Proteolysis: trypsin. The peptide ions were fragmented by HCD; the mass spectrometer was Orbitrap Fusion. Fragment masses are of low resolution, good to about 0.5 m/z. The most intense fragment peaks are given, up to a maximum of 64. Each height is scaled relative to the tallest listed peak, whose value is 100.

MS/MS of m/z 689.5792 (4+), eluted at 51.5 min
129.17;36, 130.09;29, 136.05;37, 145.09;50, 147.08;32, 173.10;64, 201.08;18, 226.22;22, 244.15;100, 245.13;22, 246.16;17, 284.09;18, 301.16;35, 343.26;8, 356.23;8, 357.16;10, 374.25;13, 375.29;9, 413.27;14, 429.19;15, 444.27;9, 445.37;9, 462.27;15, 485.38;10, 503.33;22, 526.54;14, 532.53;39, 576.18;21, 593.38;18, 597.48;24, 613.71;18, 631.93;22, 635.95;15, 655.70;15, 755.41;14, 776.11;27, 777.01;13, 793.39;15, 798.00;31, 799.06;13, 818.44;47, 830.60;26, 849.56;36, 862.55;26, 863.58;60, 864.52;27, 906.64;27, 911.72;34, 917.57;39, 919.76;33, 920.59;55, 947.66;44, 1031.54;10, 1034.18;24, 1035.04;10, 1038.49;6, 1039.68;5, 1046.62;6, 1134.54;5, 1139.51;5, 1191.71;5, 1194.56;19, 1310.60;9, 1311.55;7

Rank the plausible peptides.
RTFGMAEEYHRESMLVEWEQVK
Assignment confidence: 99%

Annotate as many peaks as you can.
m/z 147.08: y1
m/z 374.25: y3
m/z 503.33: y4
m/z 818.44: y6
m/z 1046.62: y16²⁺
m/z 462.27: b4
m/z 593.38: b5
m/z 793.39: b7
m/z 798.00: b13²⁺
m/z 532.53: b13³⁺
m/z 863.58: b14²⁺
m/z 919.76: b15²⁺
m/z 613.71: b15³⁺
m/z 1034.18: b17²⁺
m/z 1191.71: b19²⁺
m/z 356.23: y3-H2O
m/z 357.16: y3-NH3
m/z 485.38: y4-H2O
m/z 444.27: b4-H2O
m/z 445.37: b4-NH3
m/z 1194.56: a10
m/z 129.17: a1 or y1-H2O
m/z 576.18: b14³⁺ or b5-NH3
m/z 917.57: y7 or y14²⁺
m/z 136.05: imm Y

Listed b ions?
b4, b5, b7, b13, b14, b15, b17 and b19.

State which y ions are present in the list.
y1, y3, y4, y6 and y16.

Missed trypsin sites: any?
Uncut after R1 and R11; total 2.

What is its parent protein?
Nuclear pore complex protein Nup93 (NUP93, Q8N1F7), residues 120 to 141.